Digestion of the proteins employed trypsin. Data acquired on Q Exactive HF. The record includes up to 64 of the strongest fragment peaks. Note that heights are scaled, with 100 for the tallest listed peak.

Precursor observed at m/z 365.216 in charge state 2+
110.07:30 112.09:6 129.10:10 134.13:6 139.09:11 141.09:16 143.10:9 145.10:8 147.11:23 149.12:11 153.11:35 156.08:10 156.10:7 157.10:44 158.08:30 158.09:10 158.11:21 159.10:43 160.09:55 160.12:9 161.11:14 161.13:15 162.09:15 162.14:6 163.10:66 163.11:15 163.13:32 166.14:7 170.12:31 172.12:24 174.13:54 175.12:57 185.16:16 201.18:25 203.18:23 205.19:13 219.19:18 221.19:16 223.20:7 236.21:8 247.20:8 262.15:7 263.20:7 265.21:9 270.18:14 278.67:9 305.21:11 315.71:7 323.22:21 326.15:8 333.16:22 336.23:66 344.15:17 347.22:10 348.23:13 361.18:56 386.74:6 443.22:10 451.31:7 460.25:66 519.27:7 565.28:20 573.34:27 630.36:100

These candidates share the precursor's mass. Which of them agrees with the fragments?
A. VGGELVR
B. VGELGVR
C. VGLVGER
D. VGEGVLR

Candidate C. b and y ions with a match: 4 for A, 4 for B, 7 for C and 4 for D.

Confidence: 98%
Peak assignments: y6 (630.36), y4 (460.25), y1 (175.12), y3 (361.18), b2 (157.10), y5 (573.34), y3-NH3 (344.15), b3 (270.18), b2-H2O (139.09), a2 (129.10), y4-NH3 (443.22), y1-NH3 (158.09), imm(R-NH3) (112.09)